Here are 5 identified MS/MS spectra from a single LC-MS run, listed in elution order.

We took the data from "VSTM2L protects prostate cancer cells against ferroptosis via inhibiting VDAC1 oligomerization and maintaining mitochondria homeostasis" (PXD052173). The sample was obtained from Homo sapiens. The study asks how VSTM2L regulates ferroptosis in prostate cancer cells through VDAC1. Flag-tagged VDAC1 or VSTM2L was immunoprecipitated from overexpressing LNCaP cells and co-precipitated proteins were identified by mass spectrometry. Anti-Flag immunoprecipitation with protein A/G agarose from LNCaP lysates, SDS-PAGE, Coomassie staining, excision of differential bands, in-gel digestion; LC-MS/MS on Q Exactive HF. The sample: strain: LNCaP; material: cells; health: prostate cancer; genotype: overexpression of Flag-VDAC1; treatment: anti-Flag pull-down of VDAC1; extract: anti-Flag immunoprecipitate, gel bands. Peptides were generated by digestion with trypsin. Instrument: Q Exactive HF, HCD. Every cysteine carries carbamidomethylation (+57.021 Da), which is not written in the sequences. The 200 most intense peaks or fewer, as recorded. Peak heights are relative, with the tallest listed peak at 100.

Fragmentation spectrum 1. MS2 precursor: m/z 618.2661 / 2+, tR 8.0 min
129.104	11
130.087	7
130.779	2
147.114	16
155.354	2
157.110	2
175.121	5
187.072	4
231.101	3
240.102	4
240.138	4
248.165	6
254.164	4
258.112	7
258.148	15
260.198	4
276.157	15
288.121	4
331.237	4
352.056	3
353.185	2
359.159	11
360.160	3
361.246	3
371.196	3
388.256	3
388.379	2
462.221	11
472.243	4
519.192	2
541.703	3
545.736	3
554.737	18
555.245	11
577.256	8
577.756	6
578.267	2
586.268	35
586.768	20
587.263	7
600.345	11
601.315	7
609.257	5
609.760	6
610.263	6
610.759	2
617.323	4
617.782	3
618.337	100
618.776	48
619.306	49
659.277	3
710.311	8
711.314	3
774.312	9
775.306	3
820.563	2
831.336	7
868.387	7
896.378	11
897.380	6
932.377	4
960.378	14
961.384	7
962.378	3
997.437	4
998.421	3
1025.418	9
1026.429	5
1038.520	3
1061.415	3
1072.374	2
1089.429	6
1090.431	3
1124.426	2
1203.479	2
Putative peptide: RPM(+15.99)EEDGEEK (99%)
Assignments: 147.114 y1, 276.157 y2, 462.221 y4, 577.256 y5, 254.164 b2, 659.277 b5, 774.312 b6, 831.336 b7, 960.378 b8, 1089.429 b9, 129.104 y1-H2O, 130.087 y1-NH3, 258.148 y2-H2O, 1061.415 y9-H2O, 710.311 b6-CH4SO, 896.378 b8-CH4SO, 1025.418 b9-CH4SO, 932.377 a8, 586.268 precursor-CH4SO²⁺, 609.257 precursor-H2O²⁺, 609.760 precursor-NH3²⁺, 586.768 precursor-CH4SO²⁺+i, 610.263 precursor-NH3²⁺+i, 711.314 b6-CH4SO+i, 897.380 b8-CH4SO+i, 961.384 b8+i, 1026.429 b9-CH4SO+i, 1090.431 b9+i

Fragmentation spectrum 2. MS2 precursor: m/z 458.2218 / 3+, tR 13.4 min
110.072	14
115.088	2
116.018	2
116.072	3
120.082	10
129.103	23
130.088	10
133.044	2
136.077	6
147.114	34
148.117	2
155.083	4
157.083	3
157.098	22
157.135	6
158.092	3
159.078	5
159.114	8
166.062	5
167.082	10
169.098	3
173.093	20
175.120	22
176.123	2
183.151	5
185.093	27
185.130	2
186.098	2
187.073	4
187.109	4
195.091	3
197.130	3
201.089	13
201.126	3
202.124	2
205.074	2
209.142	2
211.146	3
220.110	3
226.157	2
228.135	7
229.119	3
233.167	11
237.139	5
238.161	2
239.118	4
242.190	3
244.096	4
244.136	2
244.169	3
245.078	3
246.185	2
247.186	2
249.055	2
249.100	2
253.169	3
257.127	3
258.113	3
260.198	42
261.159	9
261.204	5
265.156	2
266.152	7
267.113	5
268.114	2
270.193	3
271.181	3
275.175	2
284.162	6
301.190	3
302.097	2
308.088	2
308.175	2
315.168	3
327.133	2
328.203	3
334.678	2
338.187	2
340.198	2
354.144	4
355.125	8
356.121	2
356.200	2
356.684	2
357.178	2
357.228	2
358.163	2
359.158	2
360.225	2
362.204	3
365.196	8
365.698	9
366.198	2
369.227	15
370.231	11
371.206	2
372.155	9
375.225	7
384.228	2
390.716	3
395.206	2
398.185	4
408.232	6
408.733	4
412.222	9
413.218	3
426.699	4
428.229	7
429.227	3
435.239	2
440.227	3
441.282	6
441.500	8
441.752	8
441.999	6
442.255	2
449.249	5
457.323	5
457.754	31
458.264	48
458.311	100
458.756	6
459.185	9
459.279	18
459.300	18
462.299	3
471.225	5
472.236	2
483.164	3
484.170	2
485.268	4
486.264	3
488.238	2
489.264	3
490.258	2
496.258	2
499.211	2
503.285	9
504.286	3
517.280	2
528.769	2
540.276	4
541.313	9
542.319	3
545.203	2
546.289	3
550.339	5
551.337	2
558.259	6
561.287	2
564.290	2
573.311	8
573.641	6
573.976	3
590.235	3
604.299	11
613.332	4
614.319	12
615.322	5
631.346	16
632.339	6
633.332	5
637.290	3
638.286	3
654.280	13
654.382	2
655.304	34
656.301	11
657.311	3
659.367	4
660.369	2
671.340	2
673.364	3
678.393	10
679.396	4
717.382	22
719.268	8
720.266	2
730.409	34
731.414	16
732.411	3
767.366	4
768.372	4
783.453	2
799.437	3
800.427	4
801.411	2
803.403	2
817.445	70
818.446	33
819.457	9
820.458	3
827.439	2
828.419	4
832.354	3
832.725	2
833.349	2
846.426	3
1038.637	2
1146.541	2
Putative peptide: KGDECELLGHSK (90%)
Assignments: 147.114 y1, 371.206 y3, 428.229 y4, 541.313 y5, 783.453 y7, 472.236 y8²⁺, 590.235 b5, 719.268 b6, 832.354 b7, 129.103 y1-H2O, 130.088 y1-NH3, 169.098 b2-NH3, 110.072 imm. H, 133.044 imm. C(cam), 148.117 y1+i, 542.319 y5+i, 720.266 b6+i

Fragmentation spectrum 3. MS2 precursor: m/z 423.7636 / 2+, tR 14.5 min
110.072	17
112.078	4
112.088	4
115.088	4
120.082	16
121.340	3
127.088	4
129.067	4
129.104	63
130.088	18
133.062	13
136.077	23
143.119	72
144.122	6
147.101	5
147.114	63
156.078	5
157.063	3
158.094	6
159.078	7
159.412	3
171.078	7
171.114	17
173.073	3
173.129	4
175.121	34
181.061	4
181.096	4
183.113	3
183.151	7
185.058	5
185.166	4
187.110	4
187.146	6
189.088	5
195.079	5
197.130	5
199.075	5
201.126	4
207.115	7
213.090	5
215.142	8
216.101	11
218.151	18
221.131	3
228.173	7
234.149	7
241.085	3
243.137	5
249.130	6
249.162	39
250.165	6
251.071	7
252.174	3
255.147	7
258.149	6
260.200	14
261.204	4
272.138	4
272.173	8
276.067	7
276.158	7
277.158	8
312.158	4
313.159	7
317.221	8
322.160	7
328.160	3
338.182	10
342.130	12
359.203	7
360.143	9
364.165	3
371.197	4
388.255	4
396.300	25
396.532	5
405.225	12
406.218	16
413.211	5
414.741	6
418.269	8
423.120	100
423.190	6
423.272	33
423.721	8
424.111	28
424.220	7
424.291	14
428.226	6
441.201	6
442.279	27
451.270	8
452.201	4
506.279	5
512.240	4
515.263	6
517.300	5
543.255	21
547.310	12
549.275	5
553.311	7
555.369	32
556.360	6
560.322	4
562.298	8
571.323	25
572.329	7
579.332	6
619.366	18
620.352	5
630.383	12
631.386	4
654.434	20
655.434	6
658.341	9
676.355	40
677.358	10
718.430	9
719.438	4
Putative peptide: KVLAIM(+15.99)R (90%)
Assignments: 175.121 y1, 322.160 y2, 506.279 y4, 619.366 y5, 718.430 y6, 228.173 b2, 158.094 y1-NH3, 442.279 y4-CH4SO, 555.369 y5-CH4SO, 654.434 y6-CH4SO, 112.088 imm. R-NH3, 655.434 y6-CH4SO+i, 719.438 y6+i

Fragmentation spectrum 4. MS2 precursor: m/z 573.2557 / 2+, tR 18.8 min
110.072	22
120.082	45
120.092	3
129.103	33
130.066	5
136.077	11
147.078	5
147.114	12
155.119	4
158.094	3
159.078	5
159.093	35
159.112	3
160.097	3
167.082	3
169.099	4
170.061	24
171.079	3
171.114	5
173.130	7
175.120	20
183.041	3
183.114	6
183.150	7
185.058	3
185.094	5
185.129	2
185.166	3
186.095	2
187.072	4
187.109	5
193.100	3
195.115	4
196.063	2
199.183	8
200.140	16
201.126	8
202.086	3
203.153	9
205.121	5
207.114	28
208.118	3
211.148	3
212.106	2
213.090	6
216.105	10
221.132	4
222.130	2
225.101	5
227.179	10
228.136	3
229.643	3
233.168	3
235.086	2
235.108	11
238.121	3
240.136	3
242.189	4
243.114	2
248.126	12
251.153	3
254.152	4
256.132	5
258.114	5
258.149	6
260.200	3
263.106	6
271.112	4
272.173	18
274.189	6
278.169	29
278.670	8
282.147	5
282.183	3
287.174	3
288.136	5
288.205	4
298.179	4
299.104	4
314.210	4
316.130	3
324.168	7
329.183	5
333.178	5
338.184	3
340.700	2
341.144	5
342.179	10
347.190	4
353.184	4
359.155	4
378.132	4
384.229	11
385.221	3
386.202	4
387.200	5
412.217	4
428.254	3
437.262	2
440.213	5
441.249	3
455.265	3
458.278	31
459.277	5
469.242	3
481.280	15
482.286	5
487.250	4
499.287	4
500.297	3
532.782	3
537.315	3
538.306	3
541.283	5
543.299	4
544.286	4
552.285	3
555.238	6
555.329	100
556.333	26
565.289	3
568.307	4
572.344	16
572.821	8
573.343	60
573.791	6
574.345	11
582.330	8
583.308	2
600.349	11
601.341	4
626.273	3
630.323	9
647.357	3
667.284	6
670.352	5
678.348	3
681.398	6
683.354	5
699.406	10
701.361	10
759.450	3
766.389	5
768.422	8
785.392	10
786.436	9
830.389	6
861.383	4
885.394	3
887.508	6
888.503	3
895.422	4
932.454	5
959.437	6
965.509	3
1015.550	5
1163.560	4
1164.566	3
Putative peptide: WEM(+15.99)NNIHSV (90%)
Assignments: 205.121 y2, 342.179 y3, 455.265 y4, 228.136 y4²⁺, 683.354 y6, 830.389 y7, 959.437 y8, 316.130 b2, 187.109 y2-H2O, 324.168 y3-H2O, 437.262 y4-H2O, 552.285 y5-NH3, 333.178 y6-H2O²⁺, 766.389 y7-CH4SO, 288.136 a2, 110.072 imm. H, 159.093 imm. W, 160.097 imm. W+i

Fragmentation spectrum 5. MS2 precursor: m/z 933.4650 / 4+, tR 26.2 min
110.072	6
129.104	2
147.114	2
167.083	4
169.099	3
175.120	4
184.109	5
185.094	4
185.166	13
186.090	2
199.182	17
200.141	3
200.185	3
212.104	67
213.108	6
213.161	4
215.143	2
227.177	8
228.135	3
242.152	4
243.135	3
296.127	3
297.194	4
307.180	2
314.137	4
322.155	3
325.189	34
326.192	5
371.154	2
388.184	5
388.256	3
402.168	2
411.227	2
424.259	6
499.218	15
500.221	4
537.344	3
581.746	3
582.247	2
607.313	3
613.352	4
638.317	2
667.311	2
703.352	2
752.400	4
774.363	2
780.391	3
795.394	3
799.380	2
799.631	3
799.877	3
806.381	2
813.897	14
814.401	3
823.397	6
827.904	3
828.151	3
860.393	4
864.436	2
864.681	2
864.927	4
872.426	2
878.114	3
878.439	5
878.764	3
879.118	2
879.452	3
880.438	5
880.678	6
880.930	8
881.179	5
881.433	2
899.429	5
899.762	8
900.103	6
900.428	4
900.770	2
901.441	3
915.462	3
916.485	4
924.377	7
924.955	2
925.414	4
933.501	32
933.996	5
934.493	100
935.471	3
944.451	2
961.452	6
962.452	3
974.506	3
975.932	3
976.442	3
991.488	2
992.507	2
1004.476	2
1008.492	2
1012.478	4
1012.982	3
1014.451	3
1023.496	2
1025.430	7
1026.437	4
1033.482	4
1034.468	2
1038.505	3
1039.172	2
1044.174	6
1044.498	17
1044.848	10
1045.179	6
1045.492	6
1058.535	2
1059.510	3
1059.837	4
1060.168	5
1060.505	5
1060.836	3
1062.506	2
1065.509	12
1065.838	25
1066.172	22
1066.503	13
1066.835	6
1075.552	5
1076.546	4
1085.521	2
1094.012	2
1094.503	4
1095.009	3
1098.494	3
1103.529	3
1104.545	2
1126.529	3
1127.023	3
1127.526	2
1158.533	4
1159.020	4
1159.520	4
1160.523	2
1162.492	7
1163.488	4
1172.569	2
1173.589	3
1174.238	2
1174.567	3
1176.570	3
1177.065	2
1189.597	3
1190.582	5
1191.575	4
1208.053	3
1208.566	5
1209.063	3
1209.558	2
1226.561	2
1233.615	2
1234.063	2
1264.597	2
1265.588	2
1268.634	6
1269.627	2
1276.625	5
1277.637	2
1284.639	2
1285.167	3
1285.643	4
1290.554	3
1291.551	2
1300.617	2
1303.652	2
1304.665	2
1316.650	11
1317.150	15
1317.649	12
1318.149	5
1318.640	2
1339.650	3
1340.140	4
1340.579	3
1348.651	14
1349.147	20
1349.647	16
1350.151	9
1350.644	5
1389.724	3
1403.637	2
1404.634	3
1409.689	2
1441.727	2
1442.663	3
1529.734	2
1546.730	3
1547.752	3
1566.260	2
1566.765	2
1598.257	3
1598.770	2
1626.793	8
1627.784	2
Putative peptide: VIPNLPSEGQPALVEVHSM(+15.99)EALLQHTSEQEEM(+15.99)R (90%)
Assignments: 175.120 y1, 322.155 y2, 924.377 y7, 1025.430 y8, 1162.492 y9, 581.746 y9²⁺, 1290.554 y10, 1403.637 y11, 975.932 y16²⁺, 1094.012 y18²⁺, 1158.533 y19²⁺, 1208.053 y20²⁺, 1264.597 y21²⁺, 1348.651 y23²⁺, 899.429 y23³⁺, 1065.509 y28³⁺, 213.161 b2, 424.259 b4, 537.344 b5, 1285.167 b24²⁺, 1098.494 y9-CH4SO, 1126.529 y19-CH4SO²⁺, 1316.650 y23-CH4SO²⁺, 1339.650 y23-H2O²⁺, 185.166 a2, 296.127 internal-PSE-H2O, 314.137 internal-PSE, 325.189 internal-IPN, 402.168 internal-SEGQ, 499.218 internal-PSEGQ, 638.317 internal-PNLPSE, 110.072 imm. H, 326.192 internal-IPN+i, 500.221 internal-PSEGQ+i, 582.247 y9²⁺+i, 899.762 y23³⁺+i, 900.103 y23³⁺+2i, 976.442 y16²⁺+i, 1026.437 y8+i, 1065.838 y28³⁺+i, 1066.172 y28³⁺+2i, 1066.503 y28³⁺+3i, 1127.023 y19-CH4SO²⁺+i, 1127.526 y19-CH4SO²⁺+2i, 1163.488 y9+i, 1208.566 y20²⁺+i, 1209.063 y20²⁺+2i, 1209.558 y20²⁺+3i, 1291.551 y10+i, 1317.150 y23-CH4SO²⁺+i, 1317.649 y23-CH4SO²⁺+2i, 1318.149 y23-CH4SO²⁺+3i, 1340.140 y23-H2O²⁺+i, 1349.147 y23²⁺+i, 1349.647 y23²⁺+2i, 1350.151 y23²⁺+3i, 1404.634 y11+i